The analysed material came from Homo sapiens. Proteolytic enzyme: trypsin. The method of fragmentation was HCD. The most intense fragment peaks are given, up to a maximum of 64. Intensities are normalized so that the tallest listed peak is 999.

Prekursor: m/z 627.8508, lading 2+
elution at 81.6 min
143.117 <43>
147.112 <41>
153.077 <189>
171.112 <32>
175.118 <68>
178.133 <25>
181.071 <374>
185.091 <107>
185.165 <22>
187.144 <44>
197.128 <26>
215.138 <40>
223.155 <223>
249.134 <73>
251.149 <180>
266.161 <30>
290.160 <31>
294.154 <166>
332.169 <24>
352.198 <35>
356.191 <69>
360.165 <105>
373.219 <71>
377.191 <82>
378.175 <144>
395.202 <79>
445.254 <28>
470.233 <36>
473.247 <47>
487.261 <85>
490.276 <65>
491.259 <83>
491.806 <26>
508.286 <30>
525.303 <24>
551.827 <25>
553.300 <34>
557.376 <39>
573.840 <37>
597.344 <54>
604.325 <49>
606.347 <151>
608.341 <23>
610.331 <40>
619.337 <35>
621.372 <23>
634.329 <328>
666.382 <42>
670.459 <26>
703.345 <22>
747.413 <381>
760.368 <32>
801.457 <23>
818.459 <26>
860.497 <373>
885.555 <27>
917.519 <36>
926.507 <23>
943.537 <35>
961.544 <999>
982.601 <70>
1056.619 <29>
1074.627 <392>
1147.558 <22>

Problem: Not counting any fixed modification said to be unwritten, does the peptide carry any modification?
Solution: Yes (carbamylation on the N-terminus).

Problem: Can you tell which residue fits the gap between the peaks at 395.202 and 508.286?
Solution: Between the peaks lies a gap of 113.084, matching leucine or isoleucine (L/I), for which the residue mass is 113.084.

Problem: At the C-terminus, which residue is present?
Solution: R (arginine).

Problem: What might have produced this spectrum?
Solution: (carb)-HITLIFNPTR
Reliability: 0.99
Could also be: none

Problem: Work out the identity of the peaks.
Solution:
153.077 → a1
175.118 → y1
181.071 → b1
187.144 → internal IT-CO
197.128 → internal IT-H2O
215.138 → internal IT
266.161 → a2
294.154 → b2
356.191 → y3-NH3
373.219 → y3
377.191 → b3-H2O
395.202 → b3
470.233 → y4-NH3
487.261 → y4
508.286 → b4
619.337 → precursor-NH3^2
621.372 → b5
634.329 → y5
747.413 → y6
860.497 → y7
943.537 → y8-H2O
961.544 → y8
1056.619 → y9-H2O
1074.627 → y9

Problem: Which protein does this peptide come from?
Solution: BOS complex subunit NOMO1 (NOMO1, Q15155), residues 1140 to 1149; it is shared, with other genes numbering 2.